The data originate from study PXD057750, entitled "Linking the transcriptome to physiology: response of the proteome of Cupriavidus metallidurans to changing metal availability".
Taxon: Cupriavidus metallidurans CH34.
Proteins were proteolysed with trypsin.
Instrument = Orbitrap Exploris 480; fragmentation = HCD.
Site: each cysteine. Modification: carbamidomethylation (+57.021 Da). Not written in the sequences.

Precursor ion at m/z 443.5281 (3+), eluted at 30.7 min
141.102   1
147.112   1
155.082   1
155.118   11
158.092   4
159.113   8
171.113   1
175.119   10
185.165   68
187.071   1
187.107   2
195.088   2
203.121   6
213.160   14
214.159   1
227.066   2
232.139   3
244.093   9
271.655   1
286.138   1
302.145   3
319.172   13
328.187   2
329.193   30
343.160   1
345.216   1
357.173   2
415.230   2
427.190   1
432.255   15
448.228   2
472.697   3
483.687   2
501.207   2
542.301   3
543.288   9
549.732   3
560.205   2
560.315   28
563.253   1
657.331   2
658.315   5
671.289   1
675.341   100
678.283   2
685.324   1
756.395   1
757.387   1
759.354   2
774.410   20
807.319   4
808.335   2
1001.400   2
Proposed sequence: VMPGHEDDWSR - highly likely, 90%
Modifications: none | Chemical formula: C56H81N17O19S | Theoretical neutral mass: 1327.5615 Da | Precursor mass error: +0.7 ppm | Share of listed intensity explained: 9% | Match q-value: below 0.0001
Peak identities:
175.119	y1
448.228	y3
563.253	y4
678.283	y5
807.319	y6
472.697	y7^2
1001.400	y8
501.207	y8^2
549.732	y9^2
158.092	y1-NH3
203.121	a2
Likely interfering peptide: LVDQLSGR/2 at m/z 444.25, with b2 213.160, y2 232.139, y3 319.172, b3 328.187, y4 432.255, y5 560.315, y6 675.341, y7 774.410